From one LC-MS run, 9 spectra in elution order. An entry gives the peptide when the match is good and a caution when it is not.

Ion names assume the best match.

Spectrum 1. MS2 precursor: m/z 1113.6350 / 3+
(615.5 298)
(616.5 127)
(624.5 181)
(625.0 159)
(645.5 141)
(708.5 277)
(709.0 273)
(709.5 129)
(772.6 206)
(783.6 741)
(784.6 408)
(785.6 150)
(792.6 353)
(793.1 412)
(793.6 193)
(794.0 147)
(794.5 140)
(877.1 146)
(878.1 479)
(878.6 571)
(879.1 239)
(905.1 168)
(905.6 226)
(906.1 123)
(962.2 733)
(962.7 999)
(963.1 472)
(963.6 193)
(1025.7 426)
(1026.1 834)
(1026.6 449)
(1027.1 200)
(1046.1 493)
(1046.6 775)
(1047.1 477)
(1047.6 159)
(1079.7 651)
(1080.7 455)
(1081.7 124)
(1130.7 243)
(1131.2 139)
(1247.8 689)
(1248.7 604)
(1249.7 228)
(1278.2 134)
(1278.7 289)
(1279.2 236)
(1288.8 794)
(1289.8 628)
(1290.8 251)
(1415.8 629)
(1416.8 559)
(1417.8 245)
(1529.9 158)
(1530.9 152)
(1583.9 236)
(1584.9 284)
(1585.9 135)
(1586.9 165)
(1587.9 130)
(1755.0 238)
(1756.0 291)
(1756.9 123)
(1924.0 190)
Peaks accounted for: 615.5 y4, 624.5 y11²⁺, 708.5 y13²⁺, 772.6 b4, 783.6 y6, 784.6 y6+i, 792.6 y15²⁺, 878.1 b16²⁺, 905.1 y18²⁺, 962.2 b18²⁺, 1025.7 y21²⁺, 1046.1 b20²⁺, 1079.7 y9, 1080.7 y9+i, 1247.8 y11, 1248.7 y11+i, 1278.2 b25²⁺, 1288.8 b10, 1289.8 b10+i, 1415.8 y13, 1416.8 y13+i, 1529.9 b13, 1530.9 b13+i, 1583.9 y15, 1584.9 y15+i, 1586.9 b14, 1587.9 b14+i, 1755.0 b16, 1756.0 b16+i
Suggested sequence: [+229.1629]-GK[+229.1629]AGPPPGPAPGSGPAPAPAPAPAQPAPAAK[+229.1629] at M+1
P(correct): 65%
Could also be: [+229.1629]-GK[+229.1629]AGPPPGPAPGSGPAPAPAPAPAQ[+0.9840]PAPAAK[+229.1629], probability 10%

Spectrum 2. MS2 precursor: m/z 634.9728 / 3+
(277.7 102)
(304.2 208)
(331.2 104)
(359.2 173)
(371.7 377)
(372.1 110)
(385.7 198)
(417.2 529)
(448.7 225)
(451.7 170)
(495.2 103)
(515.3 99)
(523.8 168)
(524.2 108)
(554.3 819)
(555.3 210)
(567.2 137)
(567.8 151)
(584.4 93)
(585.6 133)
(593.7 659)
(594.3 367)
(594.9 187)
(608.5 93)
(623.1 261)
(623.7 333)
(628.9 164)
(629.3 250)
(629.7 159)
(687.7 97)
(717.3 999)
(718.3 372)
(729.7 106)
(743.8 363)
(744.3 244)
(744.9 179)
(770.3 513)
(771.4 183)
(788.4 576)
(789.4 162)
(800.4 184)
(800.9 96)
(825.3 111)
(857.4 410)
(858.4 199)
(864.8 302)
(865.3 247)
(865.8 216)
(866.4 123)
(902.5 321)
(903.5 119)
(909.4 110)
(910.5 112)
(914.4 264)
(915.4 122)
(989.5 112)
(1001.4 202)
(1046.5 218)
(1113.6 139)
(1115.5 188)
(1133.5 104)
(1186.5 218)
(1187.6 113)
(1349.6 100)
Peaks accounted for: 277.7 y4²⁺, 304.2 y2, 359.2 y5²⁺, 417.2 y3, 451.7 y7²⁺, 495.2 y8²⁺ or b2-H2O, 523.8 y9²⁺, 554.3 y4, 555.3 y4+i, 567.8 y10²⁺, 584.4 b3, 593.7 b9²⁺, 629.3 precursor-H2O³⁺, 717.3 y5, 718.3 y5+i, 743.8 b11²⁺, 770.3 b4, 788.4 y6, 789.4 y6+i, 800.4 b12²⁺, 857.4 b5, 858.4 b5+i, 864.8 b13²⁺, 902.5 y7, 903.5 y7+i, 914.4 b6, 915.4 b6+i, 989.5 y8, 1001.4 b7, 1046.5 y9, 1115.5 b8, 1133.5 y10, 1186.5 b9, 1187.6 b9+i, 1349.6 b10
Suggested sequence: [+229.1629]-WD[-18.0106]AWSGSNAYHIER
P(correct): 85%
Could also be: none
Chemical formula: C84[13C]4H120N23[15N]O24 | Mass error: -2.4 ppm | Cleavages seen: 11 of 13 | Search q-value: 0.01

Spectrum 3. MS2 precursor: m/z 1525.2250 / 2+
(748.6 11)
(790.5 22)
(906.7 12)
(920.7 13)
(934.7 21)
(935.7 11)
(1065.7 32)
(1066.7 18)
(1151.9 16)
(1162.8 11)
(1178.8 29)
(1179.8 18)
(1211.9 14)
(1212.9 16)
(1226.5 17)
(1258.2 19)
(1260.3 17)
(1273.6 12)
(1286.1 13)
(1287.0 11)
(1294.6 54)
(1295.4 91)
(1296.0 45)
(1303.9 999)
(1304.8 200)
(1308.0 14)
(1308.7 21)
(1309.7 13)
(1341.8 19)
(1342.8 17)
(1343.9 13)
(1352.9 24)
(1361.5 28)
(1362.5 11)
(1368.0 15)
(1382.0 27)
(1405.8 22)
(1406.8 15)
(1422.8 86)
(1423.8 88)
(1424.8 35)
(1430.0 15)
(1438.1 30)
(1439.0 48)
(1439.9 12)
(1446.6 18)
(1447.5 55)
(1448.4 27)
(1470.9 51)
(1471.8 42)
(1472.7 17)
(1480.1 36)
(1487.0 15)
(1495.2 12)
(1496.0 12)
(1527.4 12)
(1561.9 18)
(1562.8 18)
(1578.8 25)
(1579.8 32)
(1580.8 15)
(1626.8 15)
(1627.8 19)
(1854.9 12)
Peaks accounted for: 790.5 y12²⁺, 934.7 b6, 935.7 b6+i, 1065.7 b7, 1066.7 b7+i, 1178.8 b8, 1179.8 b8+i, 1303.9 y20²⁺, 1308.7 y10-H2O, 1361.5 y21²⁺, 1382.0 b20²⁺, 1405.8 y11-H2O, 1423.8 y11, 1424.8 y11+i, 1470.9 b10, 1471.8 b10+i, 1579.8 y12, 1580.8 y12+i
Suggested sequence: [+229.1629]-VDSGC[+57.0215]WMLYERPN[+0.9840]YQGHQYFLR
P(correct): 45%
Could also be: [+229.1629]-VDSGC[+57.0215]WMLYERPNYQ[+0.9840]GHQYFLR, probability 30%; [+229.1629]-VDSGC[+57.0215]WMLYERPNYQGHQ[+0.9840]YFLR, probability 5%; [+229.1629]-VDSGC[+57.0215]WMLYERPNYQGHQYFLR at M+1, probability 5%

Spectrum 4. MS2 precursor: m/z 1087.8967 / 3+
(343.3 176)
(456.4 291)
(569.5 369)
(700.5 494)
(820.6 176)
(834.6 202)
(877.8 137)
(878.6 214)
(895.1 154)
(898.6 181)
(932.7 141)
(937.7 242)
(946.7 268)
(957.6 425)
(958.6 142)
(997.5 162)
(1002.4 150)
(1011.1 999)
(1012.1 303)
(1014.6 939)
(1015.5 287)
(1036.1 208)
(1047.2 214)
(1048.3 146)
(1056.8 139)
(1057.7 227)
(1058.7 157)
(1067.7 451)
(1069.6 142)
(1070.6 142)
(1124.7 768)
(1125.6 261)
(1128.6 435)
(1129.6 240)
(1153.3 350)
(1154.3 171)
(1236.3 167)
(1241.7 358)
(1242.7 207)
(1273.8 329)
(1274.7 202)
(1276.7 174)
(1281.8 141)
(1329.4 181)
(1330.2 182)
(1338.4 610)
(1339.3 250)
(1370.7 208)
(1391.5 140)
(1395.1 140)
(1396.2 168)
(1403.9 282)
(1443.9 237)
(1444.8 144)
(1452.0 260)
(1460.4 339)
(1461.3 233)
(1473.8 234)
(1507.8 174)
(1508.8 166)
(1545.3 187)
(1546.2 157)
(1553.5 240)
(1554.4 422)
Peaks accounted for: 343.3 b1, 456.4 b2, 569.5 b3, 700.5 y4, 834.6 b12²⁺, 895.1 y14²⁺, 898.6 y21³⁺, 937.7 b14-H2O²⁺ or b6-H2O, 946.7 b14²⁺, 957.6 y6, 958.6 y6+i, 997.5 y7-NH3, 1011.1 b15²⁺, 1014.6 y7, 1015.5 y7+i, 1067.7 b16²⁺, 1124.7 b17²⁺, 1128.6 y8, 1129.6 y8+i, 1153.3 b18²⁺, 1241.7 y9, 1242.7 y9+i, 1273.8 y20²⁺, 1281.8 b20²⁺, 1330.2 b21²⁺, 1370.7 y10, 1403.9 y22²⁺, 1443.9 b23²⁺, 1460.4 y23²⁺, 1473.8 b10, 1507.8 y11, 1508.8 y11+i
Suggested sequence: [+229.1629]-IIIFE[-18.0106]QENFQGHSHELNGPC[+57.0215]PNLK[+229.1629]
P(correct): 60%
Could also be: [+229.1629]-IIIFEQE[-18.0106]NFQGHSHELNGPC[+57.0215]PNLK[+229.1629], probability 25%

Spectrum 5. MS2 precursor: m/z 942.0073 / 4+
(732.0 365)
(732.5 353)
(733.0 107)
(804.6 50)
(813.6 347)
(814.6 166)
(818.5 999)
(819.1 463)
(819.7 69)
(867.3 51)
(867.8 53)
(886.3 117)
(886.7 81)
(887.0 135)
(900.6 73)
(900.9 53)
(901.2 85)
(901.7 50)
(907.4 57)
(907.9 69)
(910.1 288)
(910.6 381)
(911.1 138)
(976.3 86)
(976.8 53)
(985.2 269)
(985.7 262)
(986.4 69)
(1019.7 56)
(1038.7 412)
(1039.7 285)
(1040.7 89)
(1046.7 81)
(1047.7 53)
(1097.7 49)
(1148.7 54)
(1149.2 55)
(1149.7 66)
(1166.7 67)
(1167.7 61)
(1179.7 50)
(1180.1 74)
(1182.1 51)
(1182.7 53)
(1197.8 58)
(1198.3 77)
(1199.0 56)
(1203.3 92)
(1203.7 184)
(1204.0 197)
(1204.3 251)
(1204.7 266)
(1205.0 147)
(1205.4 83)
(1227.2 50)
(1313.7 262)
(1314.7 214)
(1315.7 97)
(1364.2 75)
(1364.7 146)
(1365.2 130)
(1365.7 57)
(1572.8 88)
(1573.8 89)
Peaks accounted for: 804.6 b5, 813.6 y7, 814.6 y7+i, 818.5 b16³⁺, 886.3 b18³⁺, 900.6 b6-NH3, 910.1 b19³⁺, 985.2 b21³⁺, 1038.7 y9, 1039.7 y9+i, 1046.7 b7, 1047.7 b7+i, 1148.7 y11-H2O, 1149.7 y11-NH3, 1166.7 y11, 1167.7 y11+i, 1313.7 y12, 1314.7 y12+i, 1364.7 b19²⁺, 1572.8 y15, 1573.8 y15+i
Suggested sequence: [+229.1629]-GLQYLLEK[+229.1629]GD[-18.0106]YK[+229.1629]DSGDFGAPQPQVQSVR
P(correct): 25%
Could also be: [+229.1629]-GLQYLLE[-18.0106]K[+229.1629]GDYK[+229.1629]DSGDFGAPQPQVQSVR, probability 5%; [+229.1629]-GLQYLLEK[+229.1629]GDYK[+229.1629]D[-18.0106]SGDFGAPQPQVQSVR, probability 5%

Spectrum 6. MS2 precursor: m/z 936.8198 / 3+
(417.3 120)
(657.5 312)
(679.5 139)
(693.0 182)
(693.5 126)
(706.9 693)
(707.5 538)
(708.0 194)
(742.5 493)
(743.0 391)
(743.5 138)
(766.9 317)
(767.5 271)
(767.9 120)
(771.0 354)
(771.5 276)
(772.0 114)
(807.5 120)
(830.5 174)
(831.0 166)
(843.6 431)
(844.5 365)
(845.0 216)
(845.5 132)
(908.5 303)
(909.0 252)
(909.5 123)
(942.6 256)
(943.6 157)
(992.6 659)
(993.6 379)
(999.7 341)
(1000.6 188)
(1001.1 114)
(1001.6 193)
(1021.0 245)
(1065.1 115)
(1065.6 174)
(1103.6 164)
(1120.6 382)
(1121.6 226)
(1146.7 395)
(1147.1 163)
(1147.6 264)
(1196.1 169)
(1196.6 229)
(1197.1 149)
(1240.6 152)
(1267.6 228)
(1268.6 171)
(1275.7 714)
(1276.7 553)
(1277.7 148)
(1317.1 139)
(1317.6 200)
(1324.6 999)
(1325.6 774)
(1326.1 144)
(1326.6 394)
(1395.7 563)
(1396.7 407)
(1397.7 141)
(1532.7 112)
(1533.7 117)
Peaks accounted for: 417.3 y3, 657.5 b5, 679.5 y5, 706.9 b11²⁺, 742.5 b12²⁺, 766.9 y13²⁺, 771.0 b13²⁺, 807.5 y6, 843.6 b6, 908.5 b15²⁺, 942.6 b7, 943.6 b7+i, 992.6 y8, 993.6 y8+i, 999.7 b8, 1000.6 b8+i, 1001.1 b17²⁺, 1065.1 b18²⁺, 1103.6 y9-NH3, 1120.6 y9, 1121.6 y9+i, 1146.7 b9 or b19²⁺, 1196.1 b20²⁺, 1267.6 y10, 1268.6 y10+i, 1275.7 b10, 1276.7 b10+i, 1317.6 b22²⁺, 1324.6 y11, 1325.6 y11+i, 1395.7 y12, 1396.7 y12+i, 1532.7 y13, 1533.7 y13+i
Suggested sequence: [+229.1629]-VLSGAWVGFEHAGFQGQQYVLER at M+1
P(correct): 80%
Could also be: none

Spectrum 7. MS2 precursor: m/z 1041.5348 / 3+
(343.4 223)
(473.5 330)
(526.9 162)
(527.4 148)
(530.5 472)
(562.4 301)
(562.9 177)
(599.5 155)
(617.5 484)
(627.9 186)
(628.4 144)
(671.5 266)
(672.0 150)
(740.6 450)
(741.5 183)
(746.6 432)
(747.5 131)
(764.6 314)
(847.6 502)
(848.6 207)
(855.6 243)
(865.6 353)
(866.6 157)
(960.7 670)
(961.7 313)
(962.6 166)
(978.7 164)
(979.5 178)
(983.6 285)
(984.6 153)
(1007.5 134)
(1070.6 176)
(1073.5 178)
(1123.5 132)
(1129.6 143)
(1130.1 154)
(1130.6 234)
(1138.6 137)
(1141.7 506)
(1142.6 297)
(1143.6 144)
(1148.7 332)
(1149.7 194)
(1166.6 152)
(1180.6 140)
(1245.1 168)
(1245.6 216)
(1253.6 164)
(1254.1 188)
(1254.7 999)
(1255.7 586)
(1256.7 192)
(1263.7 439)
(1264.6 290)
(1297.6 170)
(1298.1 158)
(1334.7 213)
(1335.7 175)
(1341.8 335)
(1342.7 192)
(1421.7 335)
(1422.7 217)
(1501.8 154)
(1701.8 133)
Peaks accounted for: nothing assigned
Suggested sequence: no peptide assigned

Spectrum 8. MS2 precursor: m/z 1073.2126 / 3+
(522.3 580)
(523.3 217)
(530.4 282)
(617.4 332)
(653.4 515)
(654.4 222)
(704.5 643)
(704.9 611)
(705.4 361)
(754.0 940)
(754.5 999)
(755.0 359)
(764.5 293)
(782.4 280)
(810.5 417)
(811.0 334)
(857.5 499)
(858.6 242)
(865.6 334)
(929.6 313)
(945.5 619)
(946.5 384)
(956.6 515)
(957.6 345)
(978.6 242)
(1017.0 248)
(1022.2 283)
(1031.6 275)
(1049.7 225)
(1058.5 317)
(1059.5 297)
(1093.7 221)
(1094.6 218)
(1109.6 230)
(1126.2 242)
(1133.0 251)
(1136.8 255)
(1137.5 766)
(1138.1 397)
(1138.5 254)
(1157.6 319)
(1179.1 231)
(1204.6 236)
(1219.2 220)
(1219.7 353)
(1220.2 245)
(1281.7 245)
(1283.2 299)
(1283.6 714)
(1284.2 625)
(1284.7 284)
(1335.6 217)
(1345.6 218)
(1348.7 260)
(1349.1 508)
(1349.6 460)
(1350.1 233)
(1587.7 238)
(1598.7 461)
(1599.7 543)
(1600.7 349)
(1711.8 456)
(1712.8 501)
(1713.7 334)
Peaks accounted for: 522.3 y4, 523.3 y4+i, 653.4 y5, 654.4 y5+i, 704.5 b10²⁺, 754.0 b11²⁺, 782.4 y6, 810.5 b12²⁺, 857.5 b5, 858.6 b5+i, 945.5 y7, 946.5 y7+i, 956.6 b6, 957.6 b6+i, 1022.2 b16-H2O²⁺, 1058.5 y8, 1093.7 b7, 1137.5 b18²⁺, 1157.6 y9, 1283.6 b20²⁺, 1349.1 b21²⁺, 1598.7 y13, 1599.7 y13+i, 1711.8 y14, 1712.8 y14+i
Suggested sequence: [+229.1629]-FHLTEVHSLNVLE[-18.0106]GSWVLYEMPSYR
P(correct): 75%
Could also be: [+229.1629]-FHLTEVHSLNVLEGS[-18.0106]WVLYEMPSYR, probability 10%
Protein's organism: Bos taurus

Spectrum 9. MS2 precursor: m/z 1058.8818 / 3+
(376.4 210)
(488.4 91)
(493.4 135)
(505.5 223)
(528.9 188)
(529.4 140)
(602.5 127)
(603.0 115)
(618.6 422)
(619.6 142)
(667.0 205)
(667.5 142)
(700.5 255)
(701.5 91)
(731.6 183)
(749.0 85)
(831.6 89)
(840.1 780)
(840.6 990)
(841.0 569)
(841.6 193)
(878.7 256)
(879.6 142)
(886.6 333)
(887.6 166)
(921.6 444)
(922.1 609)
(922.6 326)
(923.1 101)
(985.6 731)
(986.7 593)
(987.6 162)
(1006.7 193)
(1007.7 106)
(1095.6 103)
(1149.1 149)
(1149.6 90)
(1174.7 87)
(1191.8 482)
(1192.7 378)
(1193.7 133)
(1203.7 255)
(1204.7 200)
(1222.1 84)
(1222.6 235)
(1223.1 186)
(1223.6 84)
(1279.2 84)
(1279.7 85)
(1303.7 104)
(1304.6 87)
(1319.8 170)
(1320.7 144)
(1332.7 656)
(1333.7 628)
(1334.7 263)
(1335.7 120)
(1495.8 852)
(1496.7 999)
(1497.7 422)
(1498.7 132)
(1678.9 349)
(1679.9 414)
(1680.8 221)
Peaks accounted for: 376.4 y1, 488.4 y2-NH3, 505.5 y2, 618.6 y3, 619.6 y3+i, 700.5 b5, 701.5 b5+i, 731.6 y4, 831.6 y12-H2O²⁺, 840.6 y12²⁺, 878.7 y5, 879.6 y5+i, 886.6 b6, 887.6 b6+i, 922.1 y13²⁺, 985.6 b7, 1006.7 y6, 1007.7 y6+i, 1095.6 y16²⁺, 1149.1 b18²⁺, 1174.7 y8-NH3, 1191.8 y8, 1192.7 y8+i, 1203.7 b9, 1204.7 b9+i, 1222.6 b19²⁺, 1279.2 b20²⁺, 1332.7 b10, 1333.7 b10+i, 1495.8 b11, 1679.9 y12, 1680.8 y12+i
Suggested sequence: [+229.1629]-VENGAWVAFEYPDFQ[+0.9840]GQQFILEK[+229.1629]
P(correct): 35%
Could also be: [+229.1629]-VENGAWVAFEYPDFQGQ[+0.9840]QFILEK[+229.1629], probability 30%; [+229.1629]-VENGAWVAFEYPDFQGQQ[+0.9840]FILEK[+229.1629], probability 15%; [+229.1629]-VEN[+0.9840]GAWVAFEYPDFQGQQFILEK[+229.1629], probability 10%
Protein's organism: Bos taurus

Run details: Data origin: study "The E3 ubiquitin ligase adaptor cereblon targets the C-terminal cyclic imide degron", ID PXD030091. Species listed for the study: Homo sapiens and Bos taurus. Sample details: material: eye lens; extract: tryptic peptides, high-pH reversed-phase fraction; fraction: 4. For digestion, trypsin was used. The spectra come from Orbitrap Fusion Lumos, and fragmentation was by CID. Fragment m/z values are accurate only to about 0.5.